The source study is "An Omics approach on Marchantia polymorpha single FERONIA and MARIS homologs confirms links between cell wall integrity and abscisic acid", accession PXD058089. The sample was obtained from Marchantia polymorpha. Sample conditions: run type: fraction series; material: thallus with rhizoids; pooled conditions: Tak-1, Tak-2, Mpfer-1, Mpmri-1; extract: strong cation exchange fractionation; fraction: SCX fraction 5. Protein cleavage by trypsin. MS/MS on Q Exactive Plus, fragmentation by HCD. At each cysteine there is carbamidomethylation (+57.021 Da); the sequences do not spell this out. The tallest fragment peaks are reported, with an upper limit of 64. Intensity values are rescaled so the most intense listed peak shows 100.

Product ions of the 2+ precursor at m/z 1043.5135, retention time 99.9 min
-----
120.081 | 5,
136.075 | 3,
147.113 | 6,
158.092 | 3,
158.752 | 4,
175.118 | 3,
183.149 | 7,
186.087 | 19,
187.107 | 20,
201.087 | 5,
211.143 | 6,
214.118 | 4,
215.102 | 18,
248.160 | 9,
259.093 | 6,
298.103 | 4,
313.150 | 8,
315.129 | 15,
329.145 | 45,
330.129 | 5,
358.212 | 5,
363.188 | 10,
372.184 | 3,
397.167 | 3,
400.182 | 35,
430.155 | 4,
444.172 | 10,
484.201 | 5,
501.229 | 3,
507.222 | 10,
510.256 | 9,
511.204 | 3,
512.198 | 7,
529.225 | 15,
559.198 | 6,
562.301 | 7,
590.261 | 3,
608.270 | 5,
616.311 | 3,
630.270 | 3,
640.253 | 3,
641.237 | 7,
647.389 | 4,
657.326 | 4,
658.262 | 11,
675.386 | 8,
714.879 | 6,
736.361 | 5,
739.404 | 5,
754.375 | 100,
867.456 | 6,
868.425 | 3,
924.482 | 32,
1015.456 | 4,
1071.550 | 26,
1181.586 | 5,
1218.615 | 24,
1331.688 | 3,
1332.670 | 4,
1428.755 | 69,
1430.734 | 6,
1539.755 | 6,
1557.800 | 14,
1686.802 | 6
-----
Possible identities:
* DVNAEEPIFFGLPFFDTK | 0.99
Modified residues: none
Molecular formula: C100H140N20O29
Theoretical neutral mass: 2085.0095 Da
Cleavages seen: 15 of 17
Organism: Marchantia polymorpha
Peak labels:
147.113	y1
248.160	y2
363.188	y3
510.256	y4
657.326	y5
754.375	y6
867.456	y7
924.482	y8
1071.550	y9
1218.615	y10
1428.755	y12
714.879	y12 2+
1557.800	y13
215.102	b2
329.145	b3
400.182	b4
529.225	b5
658.262	b6
736.361	y6-H2O
512.198	b5-NH3
640.253	b6-H2O
641.237	b6-NH3
187.107	a2
372.184	a4
501.229	a5
630.270	a6
158.092	internal NA-CO
183.149	internal PI-CO
186.087	internal NA
201.087	internal AE
211.143	internal PI
214.118	internal VN
259.093	internal EE
315.129	internal NAE
330.129	internal AEE
358.212	internal PIF
444.172	internal NAEE
507.222	internal PFFD
562.301	internal PIFFG
608.270	internal PFFDT
675.386	internal PIFFGL
120.081	F immonium